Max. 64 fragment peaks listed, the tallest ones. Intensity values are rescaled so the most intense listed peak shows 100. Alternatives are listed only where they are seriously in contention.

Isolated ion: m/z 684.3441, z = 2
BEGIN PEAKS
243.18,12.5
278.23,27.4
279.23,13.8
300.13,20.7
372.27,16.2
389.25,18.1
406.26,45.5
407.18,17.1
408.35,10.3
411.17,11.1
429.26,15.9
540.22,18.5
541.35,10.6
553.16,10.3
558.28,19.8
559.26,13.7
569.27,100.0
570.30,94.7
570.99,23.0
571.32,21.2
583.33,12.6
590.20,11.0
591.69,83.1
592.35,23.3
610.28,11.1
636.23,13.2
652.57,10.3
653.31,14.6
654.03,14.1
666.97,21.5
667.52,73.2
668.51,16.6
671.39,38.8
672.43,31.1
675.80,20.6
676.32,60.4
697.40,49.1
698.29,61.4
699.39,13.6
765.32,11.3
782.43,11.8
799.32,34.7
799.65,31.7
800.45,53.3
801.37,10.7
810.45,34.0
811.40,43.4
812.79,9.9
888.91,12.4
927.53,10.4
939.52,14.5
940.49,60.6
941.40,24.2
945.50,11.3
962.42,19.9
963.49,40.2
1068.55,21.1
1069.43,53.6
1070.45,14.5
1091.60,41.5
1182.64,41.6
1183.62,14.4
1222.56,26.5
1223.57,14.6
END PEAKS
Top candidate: SVLEELQYQMK, confident
Modified residues: none
Formula: C60H98N14O20S
Theoretical neutral mass: 1366.6803 Da
Mass error: -4.8 ppm
Explained intensity: 31%
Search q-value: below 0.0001
Species: Prymnesium parvum
Observed mass: 1366.674 Da
Fragment assignments: 569.27 y4 | 697.40 y5 | 406.26 y3 | 671.39 b6 | 799.32 b7 | 810.45 y6 | 278.23 y2 | 1068.55 y8 | 300.13 b3 | 962.42 b8 | 558.28 b5 | 540.22 b5-H2O | 389.25 y3-NH3 | 407.18 y3 isotope | 429.26 b4 | 653.31 b6-H2O | 939.52 y7 | 782.43 b7-NH3 | 945.50 b8-NH3 | 411.17 b4-H2O

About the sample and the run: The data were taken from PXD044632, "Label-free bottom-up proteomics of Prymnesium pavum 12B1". The sample is from Prymnesium parvum. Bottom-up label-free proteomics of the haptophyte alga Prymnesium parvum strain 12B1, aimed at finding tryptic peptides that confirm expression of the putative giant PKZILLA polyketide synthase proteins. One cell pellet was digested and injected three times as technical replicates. Protein digestion was performed with trypsin. The instrument in this experiment was Orbitrap Fusion; ions were fragmented by CID. Fragment m/z values are accurate only to about 0.5.